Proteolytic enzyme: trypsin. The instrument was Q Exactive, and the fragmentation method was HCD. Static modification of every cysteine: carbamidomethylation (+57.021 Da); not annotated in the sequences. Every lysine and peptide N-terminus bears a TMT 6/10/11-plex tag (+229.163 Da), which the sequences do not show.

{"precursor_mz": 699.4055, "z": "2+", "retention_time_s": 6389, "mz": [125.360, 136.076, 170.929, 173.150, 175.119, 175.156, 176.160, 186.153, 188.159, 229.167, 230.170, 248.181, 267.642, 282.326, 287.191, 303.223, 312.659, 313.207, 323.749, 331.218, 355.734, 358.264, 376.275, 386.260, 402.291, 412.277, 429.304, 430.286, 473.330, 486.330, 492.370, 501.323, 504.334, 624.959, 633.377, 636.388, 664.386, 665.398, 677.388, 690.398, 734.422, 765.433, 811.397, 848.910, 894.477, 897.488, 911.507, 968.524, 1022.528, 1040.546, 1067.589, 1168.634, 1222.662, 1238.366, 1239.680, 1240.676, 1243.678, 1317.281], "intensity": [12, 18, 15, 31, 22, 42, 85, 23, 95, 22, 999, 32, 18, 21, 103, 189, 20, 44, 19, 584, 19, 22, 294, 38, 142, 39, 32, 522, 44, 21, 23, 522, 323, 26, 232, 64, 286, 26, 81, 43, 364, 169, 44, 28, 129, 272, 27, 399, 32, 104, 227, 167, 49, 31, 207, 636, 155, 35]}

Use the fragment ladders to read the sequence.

Converting the precursor at m/z 699.4055 (2+) to neutral mass gives 1396.796 Da.

y ions read from the C-terminal end; the starting point is water plus a proton (19.018):
y1 376.275: +357.257 = K(+229.16)
y2 504.334: +128.059 = Q
y3 633.377: +129.043 = E
y4 734.422: +101.045 = T
y5 897.488: +163.066 = Y
y6 968.524: +71.036 = A
y7 1067.589: +99.065 = V
The whole peptide (MH+) lies 330.21 above the last y ion, matching T with the terminal +229.16

From the N-terminus, the b series, with one proton (1.007) as its origin:
b1 331.218: +330.211 = T with the terminal +229.16
b2 430.286: +99.068 = V
b3 501.323: +71.037 = A
b4 664.386: +163.063 = Y
b5 765.433: +101.047 = T
b6 894.477: +129.044 = E
b7 1022.528: +128.051 = Q
Last b ion to whole peptide (MH+, less water): 357.27 = K(+229.16)

Result: TVAYTEQK, 1396.797 Da (calculated).

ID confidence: 0.99
Ion assignments: 136.076 -> Y immonium, 230.170 -> cleaved tag, 303.223 -> a1, 331.218 -> b1, 358.264 -> y1-18, 376.275 -> y1, 402.291 -> a2, 412.277 -> b2-18, 430.286 -> b2, 473.330 -> a3, 501.323 -> b3, 504.334 -> y2, 633.377 -> y3, 636.388 -> a4, 664.386 -> b4, 690.398 -> precursor-18^2+, 734.422 -> y4, 765.433 -> b5, 894.477 -> b6, 897.488 -> y5, 968.524 -> y6, 1022.528 -> b7, 1067.589 -> y7